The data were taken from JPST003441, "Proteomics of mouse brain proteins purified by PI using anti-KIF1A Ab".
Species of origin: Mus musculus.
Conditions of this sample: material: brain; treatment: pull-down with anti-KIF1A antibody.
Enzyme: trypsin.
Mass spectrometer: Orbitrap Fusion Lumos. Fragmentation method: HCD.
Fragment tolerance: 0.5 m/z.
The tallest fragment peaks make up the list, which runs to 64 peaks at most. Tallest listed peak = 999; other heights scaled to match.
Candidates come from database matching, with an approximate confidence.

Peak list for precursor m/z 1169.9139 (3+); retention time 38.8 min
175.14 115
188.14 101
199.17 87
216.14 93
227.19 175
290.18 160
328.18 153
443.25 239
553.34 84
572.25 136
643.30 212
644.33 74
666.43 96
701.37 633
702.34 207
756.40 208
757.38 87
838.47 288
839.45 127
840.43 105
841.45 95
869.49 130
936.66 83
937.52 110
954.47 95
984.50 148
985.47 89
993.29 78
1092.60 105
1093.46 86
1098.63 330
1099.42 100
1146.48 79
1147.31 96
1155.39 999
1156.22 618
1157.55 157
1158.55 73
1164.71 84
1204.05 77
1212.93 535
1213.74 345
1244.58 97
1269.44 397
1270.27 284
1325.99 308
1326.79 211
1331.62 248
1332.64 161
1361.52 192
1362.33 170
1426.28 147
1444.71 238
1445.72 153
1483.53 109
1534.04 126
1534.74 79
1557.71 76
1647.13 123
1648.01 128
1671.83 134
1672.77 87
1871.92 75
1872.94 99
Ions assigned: [(175.14, "y1"), (188.14, "a2"), (199.17, "b2-NH3"), (216.14, "b2"), (290.18, "y2"), (666.43, "y12++"), (701.37, "y6"), (702.34, "y6 isotope"), (838.47, "y7"), (839.45, "y7 isotope"), (936.66, "y17++"), (937.52, "y8"), (954.47, "b9-NH3"), (984.50, "y18-NH3++ or y18-H2O++"), (993.29, "y18++"), (1098.63, "y30+++"), (1155.39, "y21++"), (1157.55, "y10"), (1158.55, "y10 isotope"), (1212.93, "y22++"), (1244.58, "y11"), (1269.44, "y23++"), (1325.99, "y24++"), (1331.62, "y12"), (1332.64, "y12 isotope"), (1361.52, "y25++"), (1444.71, "y13"), (1445.72, "y13 isotope"), (1483.53, "y27++"), (1534.04, "y28++"), (1557.71, "y14"), (1647.13, "y30++"), (1671.83, "y15"), (1672.77, "y15 isotope"), (1871.92, "y17"), (1872.94, "y17 isotope")]
Interpretation: NTPETDEALIDPNILSLNILSSGYVHPAQDDR
Confidence: secure
Chemical formula: C151H239N41O55
Intensity explained: 62%
Backbone bonds with an ion: 21 of 31
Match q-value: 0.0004
Protein: Kinesin-like protein KIF1A (Kif1a, P33173)
Location: 1201-1232
Species: Mus musculus
Precursor neutral mass: 3506.720 Da
Stretches of unproven order: N1-T2, P3-E4, D6-E7, P12-I14, S16-L17, G23-Y24, P27-D30